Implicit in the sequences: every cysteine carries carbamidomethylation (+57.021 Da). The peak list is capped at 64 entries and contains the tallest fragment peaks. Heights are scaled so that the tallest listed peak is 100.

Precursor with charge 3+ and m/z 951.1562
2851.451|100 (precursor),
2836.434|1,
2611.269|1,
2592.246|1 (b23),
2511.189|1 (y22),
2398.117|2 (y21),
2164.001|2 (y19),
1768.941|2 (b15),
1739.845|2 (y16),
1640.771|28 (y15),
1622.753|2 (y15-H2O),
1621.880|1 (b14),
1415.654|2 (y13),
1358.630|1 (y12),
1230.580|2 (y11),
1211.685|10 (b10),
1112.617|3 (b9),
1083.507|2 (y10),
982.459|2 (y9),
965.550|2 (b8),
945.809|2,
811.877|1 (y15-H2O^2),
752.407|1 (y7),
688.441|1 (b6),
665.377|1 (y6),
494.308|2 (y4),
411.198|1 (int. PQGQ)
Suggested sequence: KLVIYANYFVPQGQFTDDSGNPHIK 0.99
Modified residues: none | Chemical formula: C132H195N33O38 | Explained intensity: 98% | Bond coverage: 15 of 24 | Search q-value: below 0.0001 | Taxon: Chryseobacterium nematophagum | Neutral mass: 2850.447 Da

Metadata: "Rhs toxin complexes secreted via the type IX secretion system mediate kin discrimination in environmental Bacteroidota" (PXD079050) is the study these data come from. Origin (species): Chryseobacterium nematophagum. Recorded for this sample: material: culture supernatant (secreted proteins); genotype: wild type; time: overnight culture; extract: TCA precipitation. Proteins were cut into peptides with trypsin. Instrument for these spectra: timsTOF HT.